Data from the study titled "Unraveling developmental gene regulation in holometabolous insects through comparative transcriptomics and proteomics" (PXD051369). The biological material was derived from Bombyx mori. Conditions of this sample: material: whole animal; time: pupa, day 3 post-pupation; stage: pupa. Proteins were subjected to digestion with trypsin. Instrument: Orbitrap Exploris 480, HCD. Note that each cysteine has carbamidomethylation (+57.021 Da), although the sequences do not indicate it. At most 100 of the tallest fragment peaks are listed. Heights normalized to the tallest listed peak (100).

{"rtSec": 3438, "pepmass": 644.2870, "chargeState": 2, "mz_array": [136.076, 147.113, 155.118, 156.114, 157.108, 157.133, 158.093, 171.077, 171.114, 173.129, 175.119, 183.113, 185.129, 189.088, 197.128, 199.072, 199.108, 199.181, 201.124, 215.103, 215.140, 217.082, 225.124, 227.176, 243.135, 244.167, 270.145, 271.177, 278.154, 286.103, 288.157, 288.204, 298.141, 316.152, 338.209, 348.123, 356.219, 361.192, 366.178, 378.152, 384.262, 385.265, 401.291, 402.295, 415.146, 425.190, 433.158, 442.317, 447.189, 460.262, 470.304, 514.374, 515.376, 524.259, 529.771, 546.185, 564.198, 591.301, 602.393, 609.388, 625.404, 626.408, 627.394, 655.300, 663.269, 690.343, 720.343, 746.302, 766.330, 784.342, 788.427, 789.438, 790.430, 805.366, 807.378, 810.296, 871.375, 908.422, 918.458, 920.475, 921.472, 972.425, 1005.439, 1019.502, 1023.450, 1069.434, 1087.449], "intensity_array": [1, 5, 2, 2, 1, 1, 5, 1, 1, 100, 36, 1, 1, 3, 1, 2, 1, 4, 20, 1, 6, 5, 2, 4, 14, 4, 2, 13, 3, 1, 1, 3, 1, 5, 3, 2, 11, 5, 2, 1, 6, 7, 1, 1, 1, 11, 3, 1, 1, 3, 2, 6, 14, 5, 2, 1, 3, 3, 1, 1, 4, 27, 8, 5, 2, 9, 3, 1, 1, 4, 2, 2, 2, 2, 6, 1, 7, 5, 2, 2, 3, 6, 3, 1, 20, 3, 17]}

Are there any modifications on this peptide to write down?
Yes (oxidation on M9).

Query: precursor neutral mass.
The value is 1286.559 Da, the product of (m/z − 1.00728) and 2.

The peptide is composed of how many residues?
The peptide has 11 residues.

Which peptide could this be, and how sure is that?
{"TVDTSEMVM[+15.9949]MK": 0.95, "TVDTSEMVMM[+15.9949]K": 0.05}
Positional isomers that this scan does not fully resolve.

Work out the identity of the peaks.
mz,ion
147.113,y1+
173.129,a2+
183.113,b2-H2O+
201.124,b2+
278.154,y2+
288.157,a3+
298.141,b3-H2O+
316.152,b3+
348.123,internal SEM
361.192,y3-CH4SO+
378.152,internal MVM[+15.9949]
425.190,y3+
433.158,internal DTSE
447.189,internal SEMV
460.262,y4-CH4SO+
524.259,y4+
591.301,y5-CH4SO+
655.300,y5+
720.343,y6-CH4SO+
746.302,b7-H2O+
766.330,y6-H2O+
784.342,y6+
807.378,y7-CH4SO+
871.375,y7+
908.422,y8-CH4SO+
972.425,y8+
1023.450,y9-CH4SO+
1069.434,y9-H2O+
1087.449,y9+

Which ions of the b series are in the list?
b2 and b3.

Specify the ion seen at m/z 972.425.
m/z 972.425, ion y8+, the last 8 residues (TSEMVMMK), charge 1+.

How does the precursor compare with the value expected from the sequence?
Using the theoretical m/z of 644.2851, one obtains an error of +2.9 ppm.

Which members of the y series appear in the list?
y1, y2, y3, y4, y5, y6, y7, y8 and y9.